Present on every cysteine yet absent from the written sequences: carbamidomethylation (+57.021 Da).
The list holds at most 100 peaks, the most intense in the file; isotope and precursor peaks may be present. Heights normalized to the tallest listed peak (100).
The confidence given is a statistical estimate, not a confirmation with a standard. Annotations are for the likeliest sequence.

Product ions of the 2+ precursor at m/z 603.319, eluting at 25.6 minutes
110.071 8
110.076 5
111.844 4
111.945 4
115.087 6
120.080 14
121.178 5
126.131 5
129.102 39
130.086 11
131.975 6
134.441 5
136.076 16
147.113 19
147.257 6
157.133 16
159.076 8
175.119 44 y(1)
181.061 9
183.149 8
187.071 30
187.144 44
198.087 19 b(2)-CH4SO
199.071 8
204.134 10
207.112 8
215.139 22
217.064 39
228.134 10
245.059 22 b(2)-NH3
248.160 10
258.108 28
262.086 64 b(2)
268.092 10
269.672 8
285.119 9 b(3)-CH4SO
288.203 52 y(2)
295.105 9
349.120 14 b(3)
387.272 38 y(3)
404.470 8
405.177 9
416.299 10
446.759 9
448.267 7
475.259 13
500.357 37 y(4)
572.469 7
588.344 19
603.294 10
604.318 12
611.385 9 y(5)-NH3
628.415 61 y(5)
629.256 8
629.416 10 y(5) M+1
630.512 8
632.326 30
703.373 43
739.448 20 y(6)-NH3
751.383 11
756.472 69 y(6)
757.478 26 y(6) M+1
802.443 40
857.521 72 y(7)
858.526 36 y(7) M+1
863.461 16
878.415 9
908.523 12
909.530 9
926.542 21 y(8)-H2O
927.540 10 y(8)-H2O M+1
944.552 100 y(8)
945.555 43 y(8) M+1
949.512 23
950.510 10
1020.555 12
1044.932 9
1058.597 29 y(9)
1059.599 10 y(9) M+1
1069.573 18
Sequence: M[+15.9949]NSTQQLVLR - very strong
Mods: oxidation on M1; Elemental formula: C49H88N16O17S; Matched intensity: 51%; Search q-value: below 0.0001; Source protein: GCN5-related N-acetyltransferase (Fjoh_4884, A5FA95); Protein positions: 1-10; Organism: Flavobacterium johnsoniae; Neutral mass: 1204.623 Da
Another precursor seems to contribute: DAAFVDGDKIR (2+), giving b(2) 187.071, b(3) 258.108, b(4) 405.177, y(3) 416.299, y(5) 588.344, y(6) 703.373, y(7) 802.443, y(8) 949.512

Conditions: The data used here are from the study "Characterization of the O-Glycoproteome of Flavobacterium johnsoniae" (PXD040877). The sample analysed here came from Flavobacterium johnsoniae UW101. enzyme=trypsin. Acquired on Orbitrap Fusion Lumos.